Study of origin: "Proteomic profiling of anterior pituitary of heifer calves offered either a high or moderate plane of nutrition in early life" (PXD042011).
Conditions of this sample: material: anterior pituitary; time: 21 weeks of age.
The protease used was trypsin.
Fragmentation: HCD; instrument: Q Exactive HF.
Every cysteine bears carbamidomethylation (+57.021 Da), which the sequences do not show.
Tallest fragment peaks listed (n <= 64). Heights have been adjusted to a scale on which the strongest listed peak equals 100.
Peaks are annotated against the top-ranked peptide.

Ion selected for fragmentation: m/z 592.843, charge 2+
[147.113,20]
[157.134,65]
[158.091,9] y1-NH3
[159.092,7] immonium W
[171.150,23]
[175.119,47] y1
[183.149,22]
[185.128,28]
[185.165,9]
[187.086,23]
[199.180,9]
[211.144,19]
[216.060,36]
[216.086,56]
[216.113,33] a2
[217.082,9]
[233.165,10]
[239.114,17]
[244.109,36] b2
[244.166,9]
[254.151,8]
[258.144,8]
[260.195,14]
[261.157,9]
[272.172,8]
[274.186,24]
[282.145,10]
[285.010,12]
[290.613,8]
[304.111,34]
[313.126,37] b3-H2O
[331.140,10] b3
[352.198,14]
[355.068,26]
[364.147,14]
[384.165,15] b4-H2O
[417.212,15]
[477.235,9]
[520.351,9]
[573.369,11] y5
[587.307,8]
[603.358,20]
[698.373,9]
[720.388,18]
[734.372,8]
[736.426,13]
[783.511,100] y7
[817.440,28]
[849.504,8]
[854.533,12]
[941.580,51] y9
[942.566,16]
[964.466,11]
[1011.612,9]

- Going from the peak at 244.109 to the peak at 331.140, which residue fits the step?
  A difference of 87.031 is observed; it matches serine (S), residue mass 87.032.

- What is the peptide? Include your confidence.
  GWSAPILTLAR
ID confidence: 99%